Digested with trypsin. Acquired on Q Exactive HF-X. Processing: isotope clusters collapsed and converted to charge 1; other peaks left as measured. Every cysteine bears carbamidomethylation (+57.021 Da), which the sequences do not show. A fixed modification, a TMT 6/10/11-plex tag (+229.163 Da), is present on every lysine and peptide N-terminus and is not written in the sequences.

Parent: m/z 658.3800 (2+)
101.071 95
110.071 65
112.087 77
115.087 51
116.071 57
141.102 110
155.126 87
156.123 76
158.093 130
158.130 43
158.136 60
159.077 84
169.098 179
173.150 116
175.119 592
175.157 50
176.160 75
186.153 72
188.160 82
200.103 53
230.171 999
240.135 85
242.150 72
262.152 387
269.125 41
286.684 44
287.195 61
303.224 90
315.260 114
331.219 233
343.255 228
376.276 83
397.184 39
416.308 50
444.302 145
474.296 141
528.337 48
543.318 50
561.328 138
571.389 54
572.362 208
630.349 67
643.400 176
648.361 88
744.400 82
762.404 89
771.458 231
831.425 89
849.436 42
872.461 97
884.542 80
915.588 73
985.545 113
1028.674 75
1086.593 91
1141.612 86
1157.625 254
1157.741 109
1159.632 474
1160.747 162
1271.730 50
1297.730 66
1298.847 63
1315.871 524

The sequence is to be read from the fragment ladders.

Precursor m/z 658.3800, charge 2+, neutral mass 1314.745 Da.

y series read C-terminus first; origin at water plus a proton (19.018):
y1 175.119: +156.101 = R
y ion 744.400: +569.281 = an unread stretch
y ion 872.461: +128.061 = Q
y ion 985.545: +113.084 = L/I
Last y ion to whole peptide (MH+): 330.21 = T with the terminal +229.16

b series, N-terminal residue first, counted from a proton (1.007):
b1 331.219: +330.212 = T with the terminal +229.16
b2 444.302: +113.083 = L/I
b3 572.362: +128.060 = Q
b4 643.400: +71.038 = A
b5 771.458: +128.058 = Q
b6 884.542: +113.084 = L/I
The last b ion falls 413.20 short of MH+ minus water, which corresponds to an unread stretch

b 884.542 plus y 175.119 differs from the neutral mass plus two protons by 257.10 = a gap consistent with A + W, or C(+57.02) + P, or E + Q

Together the steps give TLQAQL<257.10>R, with each open stretch written as its mass. Any L could be I.

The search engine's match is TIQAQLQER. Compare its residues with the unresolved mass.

- QE: calculated 257.101, observed 257.10
Total: 1314.746 Da calculated, 1314.745 Da from the precursor.

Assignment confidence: confident, 99%
Peak identities:
imm. Q	101.07
imm. R-NH3	112.09
y1-NH3	158.09
y1	175.12
whole tag	230.17
a1	303.22
b1	331.22
a2	416.31
b2	444.30
b3	572.36
b4	643.40
y6	744.40
b5	771.46
y7	872.46
b6	884.54
y8	985.55